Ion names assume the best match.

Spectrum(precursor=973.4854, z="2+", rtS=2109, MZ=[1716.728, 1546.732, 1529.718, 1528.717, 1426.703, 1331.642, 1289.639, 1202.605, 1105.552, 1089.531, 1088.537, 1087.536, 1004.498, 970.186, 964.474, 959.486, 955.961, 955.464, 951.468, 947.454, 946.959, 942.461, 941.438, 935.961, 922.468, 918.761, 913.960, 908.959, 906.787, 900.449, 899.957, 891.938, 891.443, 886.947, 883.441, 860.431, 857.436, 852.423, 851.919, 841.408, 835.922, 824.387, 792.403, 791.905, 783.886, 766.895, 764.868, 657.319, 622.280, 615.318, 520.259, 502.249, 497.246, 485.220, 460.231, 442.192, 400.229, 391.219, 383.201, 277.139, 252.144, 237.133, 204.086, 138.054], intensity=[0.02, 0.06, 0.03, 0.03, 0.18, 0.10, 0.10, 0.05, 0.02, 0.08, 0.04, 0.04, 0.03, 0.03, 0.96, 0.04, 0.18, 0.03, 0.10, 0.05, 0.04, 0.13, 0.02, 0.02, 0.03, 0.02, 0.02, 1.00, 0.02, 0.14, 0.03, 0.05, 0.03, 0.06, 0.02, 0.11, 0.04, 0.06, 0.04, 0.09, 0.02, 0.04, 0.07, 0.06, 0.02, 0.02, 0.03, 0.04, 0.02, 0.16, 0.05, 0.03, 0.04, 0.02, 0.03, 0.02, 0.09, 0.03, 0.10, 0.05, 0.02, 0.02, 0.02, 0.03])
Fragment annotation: 400.23: y4, 615.32: y6, 841.41: y8, 942.46: y9, 1089.53: y10, 1289.64: y12, 1426.70: y13, 791.91: y14++, 860.43: y15++, 908.96: y16++, 520.26: b4, 657.32: b5, 857.44: b7, 1004.50: b8, 1105.55: b9, 1202.61: b10, 1331.64: b11, 1546.73: b13, 900.45: b15++, 935.96: b16++, 383.20: y4-NH3, 497.25: y5-NH3, 824.39: y8-NH3, 851.92: y15-NH3++, 899.96: y16-H2O++, 502.25: b4-H2O, 1087.54: b9-H2O, 1088.54: b9-NH3, 1528.72: b13-H2O, 1529.72: b13-NH3, 764.87: b13-H2O++, 891.44: b15-H2O++, 891.94: b15-NH3++, 964.47: precursor-H2O++, 391.22: int PHR, 442.19: int PETN, 792.40: y14++ isotope, 852.42: y15-NH3++ isotope
Proposed peptide: EPHRHSIFTPETNPRAG (confidence 0.99)
Modifications: none
Mass error: +0.4 ppm
Source protein: Plasminogen (PLG, P00747)
Location: 509-525
Taxon: Homo sapiens
Measured neutral mass: 1944.956 Da
Order taken from the database: S6-I7, T12-N13, P14-R15

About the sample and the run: Species of origin: Homo sapiens. No protease step here; the peptides were measured undigested. Instrument: LTQ Orbitrap; fragmentation: HCD.